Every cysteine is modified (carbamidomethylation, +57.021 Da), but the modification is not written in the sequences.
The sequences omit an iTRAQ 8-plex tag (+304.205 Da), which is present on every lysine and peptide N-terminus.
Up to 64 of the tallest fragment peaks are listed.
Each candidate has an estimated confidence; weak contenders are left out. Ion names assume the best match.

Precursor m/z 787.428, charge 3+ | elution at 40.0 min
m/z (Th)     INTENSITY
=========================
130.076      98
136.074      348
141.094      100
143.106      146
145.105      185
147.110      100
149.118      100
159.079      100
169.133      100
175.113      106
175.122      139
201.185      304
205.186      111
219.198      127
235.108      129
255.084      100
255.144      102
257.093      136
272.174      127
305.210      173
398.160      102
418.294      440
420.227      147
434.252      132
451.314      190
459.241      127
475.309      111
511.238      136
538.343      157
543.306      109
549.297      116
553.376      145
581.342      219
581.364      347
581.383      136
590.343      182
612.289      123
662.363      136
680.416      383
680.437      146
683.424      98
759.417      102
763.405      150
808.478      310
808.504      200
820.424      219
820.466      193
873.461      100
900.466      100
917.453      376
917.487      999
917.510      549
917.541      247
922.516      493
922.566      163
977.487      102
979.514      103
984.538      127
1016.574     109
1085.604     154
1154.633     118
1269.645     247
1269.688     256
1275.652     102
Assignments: 662.363 [y5] | 763.405 [y6 +T] | 820.424 [y7 +G] | 917.487 [y8 +P] | 459.241 [y8++] | 1016.574 [y9 +V] | 1275.652 [y12 +TSA] | 418.294 [b1 +L] | 581.364 [b2 +Y] | 680.437 [b3 +V] | 808.478 [b4 +Q] | 922.516 [b5 +N] | 1085.604 [b6 +Y] | 900.466 [y8-NH3] | 553.376 [a2] | 136.074 [Y immonium] | 305.210 [whole tag]
Best match: LYVQNYTSAVPGTCLTIR
Confidence: confident
PTMs: only the fixed ones | Calculated mass: 2359.2513 Da | Backbone bonds with an ion: 11 of 17 | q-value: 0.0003 | From protein: Sorting nexin 27 (SNX27, A0ABI7Z9V8) | Location: 400-417 | Observed mass: 2359.262 Da | Order not shown by the fragments: T7-A9, C14-R18

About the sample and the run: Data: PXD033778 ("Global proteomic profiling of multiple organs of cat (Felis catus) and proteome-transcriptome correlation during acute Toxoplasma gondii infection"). Sample organism: Felis catus. Conditions of this sample: time: 7 days post-infection. Digestion protease: trypsin. Data were collected on TripleTOF 5600.